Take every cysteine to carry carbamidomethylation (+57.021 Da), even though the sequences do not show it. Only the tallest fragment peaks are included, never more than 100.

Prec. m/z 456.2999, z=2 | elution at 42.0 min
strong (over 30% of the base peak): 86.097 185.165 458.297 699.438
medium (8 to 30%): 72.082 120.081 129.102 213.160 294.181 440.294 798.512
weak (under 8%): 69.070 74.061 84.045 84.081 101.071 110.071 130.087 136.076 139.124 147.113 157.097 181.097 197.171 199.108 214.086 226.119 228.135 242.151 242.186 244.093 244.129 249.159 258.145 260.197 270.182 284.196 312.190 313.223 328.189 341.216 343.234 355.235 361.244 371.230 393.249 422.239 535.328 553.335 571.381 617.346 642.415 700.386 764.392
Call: IVGAIPTIK - 99%
Chemical formula: C43H78N10O11 | Calculated mass: 910.5852 Da | Precursor error: +0.1 ppm | Matched intensity: 84% | Bond coverage: 8 of 8 | Protein match: Phosphoglycerate kinase (SMACR_03048, A0A8S8ZW14) | Position in protein: 41-49 | Organism: Sordaria macrospora | Observed mass: 910.585 Da | Order not shown by the fragments: none
Peak annotations:
86.097	immonium L/I
185.165	a2+
458.297	y4+
699.438	y7+
72.082	immonium V
213.160	b2+
129.102	y1-H2O+
798.512	y8+
294.181	internal IPT-H2O
147.113	y1+
260.197	y2+
84.081	immonium K-NH3
571.381	y5+
199.108	internal PT
312.190	internal IPT
181.097	internal PT-H2O
157.097	internal VG
642.415	y6+
270.182	b3+
130.087	y1-NH3+
242.151	internal GAI
341.216	b4+
228.135	internal VGA
313.223	a4+
361.244	y3+
343.234	y3-H2O+
74.061	immonium T
242.186	a3+

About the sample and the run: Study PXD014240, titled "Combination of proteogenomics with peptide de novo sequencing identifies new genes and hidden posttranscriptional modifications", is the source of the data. Sample: Sordaria macrospora. Sample conditions: strain: R19027 (wild type); genotype: wild type; genome: PRJNA391581; material: mycelium; time: 7 days; medium: BMM liquid medium; method: trypsin digestion, pH 8. The proteins underwent trypsin digestion.